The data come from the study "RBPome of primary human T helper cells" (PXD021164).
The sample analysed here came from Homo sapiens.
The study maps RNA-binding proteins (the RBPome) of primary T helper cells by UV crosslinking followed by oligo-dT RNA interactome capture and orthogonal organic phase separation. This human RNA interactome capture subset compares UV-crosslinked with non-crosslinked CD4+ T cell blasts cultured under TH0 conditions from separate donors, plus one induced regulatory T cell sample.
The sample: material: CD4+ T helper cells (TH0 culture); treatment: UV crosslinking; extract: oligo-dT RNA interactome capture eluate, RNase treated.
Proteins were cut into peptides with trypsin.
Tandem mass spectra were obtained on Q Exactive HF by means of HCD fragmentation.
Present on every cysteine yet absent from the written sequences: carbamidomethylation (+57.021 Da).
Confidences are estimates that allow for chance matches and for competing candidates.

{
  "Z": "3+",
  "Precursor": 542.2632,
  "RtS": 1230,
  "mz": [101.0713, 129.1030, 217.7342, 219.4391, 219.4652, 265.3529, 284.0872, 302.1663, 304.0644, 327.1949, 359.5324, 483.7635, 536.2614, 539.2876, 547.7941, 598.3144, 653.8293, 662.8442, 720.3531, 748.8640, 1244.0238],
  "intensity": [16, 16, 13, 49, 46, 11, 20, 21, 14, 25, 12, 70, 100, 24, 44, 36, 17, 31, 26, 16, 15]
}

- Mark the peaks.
  a1 = 101.0713; b3-NH3 = 284.0872; y5++ = 327.1949; y8++ = 483.7635; precursor-H2O+++ = 536.2614; y9-NH3++ = 539.2876; y9++ = 547.7941; y10++ = 598.3144; y11-H2O++ = 653.8293; y11++ = 662.8442; y12++ = 720.3531; y13++ = 748.8640

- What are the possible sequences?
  {"QGDETQGQQPPQRR": "99%"}

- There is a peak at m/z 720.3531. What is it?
  That's y12++ at m/z 720.3531, in other words the last 12 residues (DETQGQQPPQRR), charge 2+.